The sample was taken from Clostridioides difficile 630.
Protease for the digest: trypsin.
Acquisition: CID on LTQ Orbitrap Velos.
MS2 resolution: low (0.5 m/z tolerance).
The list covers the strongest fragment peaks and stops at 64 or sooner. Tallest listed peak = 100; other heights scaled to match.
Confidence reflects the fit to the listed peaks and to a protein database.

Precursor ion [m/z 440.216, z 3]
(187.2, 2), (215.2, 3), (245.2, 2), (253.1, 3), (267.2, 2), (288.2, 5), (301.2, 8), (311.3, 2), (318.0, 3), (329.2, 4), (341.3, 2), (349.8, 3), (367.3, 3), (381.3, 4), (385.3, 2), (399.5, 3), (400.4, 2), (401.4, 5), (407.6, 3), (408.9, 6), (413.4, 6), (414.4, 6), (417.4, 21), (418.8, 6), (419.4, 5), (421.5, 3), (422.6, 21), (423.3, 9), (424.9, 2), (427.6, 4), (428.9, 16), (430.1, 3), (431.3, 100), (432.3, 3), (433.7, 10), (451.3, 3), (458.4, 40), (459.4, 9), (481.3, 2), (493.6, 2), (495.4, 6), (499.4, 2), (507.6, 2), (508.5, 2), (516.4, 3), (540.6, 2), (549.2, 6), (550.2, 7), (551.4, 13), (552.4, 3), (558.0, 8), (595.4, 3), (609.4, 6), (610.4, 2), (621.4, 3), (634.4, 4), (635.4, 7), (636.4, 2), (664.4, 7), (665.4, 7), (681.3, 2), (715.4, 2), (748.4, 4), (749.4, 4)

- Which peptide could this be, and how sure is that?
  {"GM[Oxidation]QHNNYGLIR": "99%"}

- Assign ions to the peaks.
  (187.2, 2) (none), (215.2, 3) (none), (245.2, 2) (none), (253.1, 3) (none), (267.2, 2) (none), (288.2, 5) (y(2)), (301.2, 8) (none), (311.3, 2) (none), (318.0, 3) (none), (329.2, 4) (none), (341.3, 2) (none), (349.8, 3) (none), (367.3, 3) (none), (381.3, 4) (none), (385.3, 2) (none), (399.5, 3) (none), (400.4, 2) (none), (401.4, 5) (y(3)), (407.6, 3) (none), (408.9, 6) (none), (413.4, 6) (none), (414.4, 6) (none), (417.4, 21) (none), (418.8, 6) (none), (419.4, 5) (none), (421.5, 3) (none), (422.6, 21) (b(7)-H2O++ or b(7)-NH3++), (423.3, 9) (none), (424.9, 2) (none), (427.6, 4) (none), (428.9, 16) (none), (430.1, 3) (none), (431.3, 100) (b(7)++), (432.3, 3) (none), (433.7, 10) (none), (451.3, 3) (none), (458.4, 40) (y(4)), (459.4, 9) (y(4) M+1), (481.3, 2) (none), (493.6, 2) (none), (495.4, 6) (none), (499.4, 2) (none), (507.6, 2) (none), (508.5, 2) (none), (516.4, 3) (none), (540.6, 2) (none), (549.2, 6) (none), (550.2, 7) (none), (551.4, 13) (none), (552.4, 3) (none), (558.0, 8) (y(9)++), (595.4, 3) (none), (609.4, 6) (none), (610.4, 2) (none), (621.4, 3) (y(5)), (634.4, 4) (none), (635.4, 7) (none), (636.4, 2) (none), (664.4, 7) (none), (665.4, 7) (none), (681.3, 2) (none), (715.4, 2) (none), (748.4, 4) (none), (749.4, 4) (none)

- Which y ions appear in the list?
  y2, y3, y4, y5 and y9.

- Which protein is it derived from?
  Tellurite associated resistance protein (CD630_16390, Q186J3), residues 253 to 263.

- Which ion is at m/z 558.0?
  The peak at m/z 558.0 comes from y(9)++, that is, the last 9 residues (QHNNYGLIR), charge 2+.